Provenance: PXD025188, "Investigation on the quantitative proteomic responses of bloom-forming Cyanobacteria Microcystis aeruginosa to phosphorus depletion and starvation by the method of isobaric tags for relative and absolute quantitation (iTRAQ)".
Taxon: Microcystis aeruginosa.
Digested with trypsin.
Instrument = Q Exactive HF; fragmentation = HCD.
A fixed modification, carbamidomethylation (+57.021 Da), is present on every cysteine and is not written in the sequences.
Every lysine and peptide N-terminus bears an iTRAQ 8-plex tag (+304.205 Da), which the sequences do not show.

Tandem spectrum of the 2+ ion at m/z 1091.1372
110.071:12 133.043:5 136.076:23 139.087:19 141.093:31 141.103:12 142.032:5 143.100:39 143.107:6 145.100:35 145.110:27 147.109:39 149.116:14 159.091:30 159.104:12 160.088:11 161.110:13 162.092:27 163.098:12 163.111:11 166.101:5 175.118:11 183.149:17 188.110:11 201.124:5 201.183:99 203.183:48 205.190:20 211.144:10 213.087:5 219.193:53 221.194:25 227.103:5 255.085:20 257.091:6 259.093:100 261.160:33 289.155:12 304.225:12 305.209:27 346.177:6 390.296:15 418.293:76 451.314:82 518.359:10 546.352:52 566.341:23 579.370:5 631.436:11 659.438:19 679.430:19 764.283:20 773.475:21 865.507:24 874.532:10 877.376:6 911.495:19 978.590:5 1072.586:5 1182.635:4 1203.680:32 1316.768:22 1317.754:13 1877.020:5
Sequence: LQLNTSELIWLDK
Probability: 99%
Next best: none
Molecular formula: C86[13C]14H165N23[15N]2O28; Monoisotopic mass: 2180.2666 Da; Mass error: -3.1 ppm; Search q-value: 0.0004; From protein: Metal-binding protein (MAE_13020, B0JTT6); Residues: 72-84; Residues the ladder does not order: S6-L8
Peaks accounted for:
159.091 → imm W
305.209 → intact tag
390.296 → a1
418.293 → b1
451.314 → y1
518.359 → a2
546.352 → b2
566.341 → y2
631.436 → a3
659.438 → b3
679.430 → y3
773.475 → b4
865.507 → y4
874.532 → b5
978.590 → y5
1072.586 → b7-H2O
1203.680 → b8
1316.768 → b9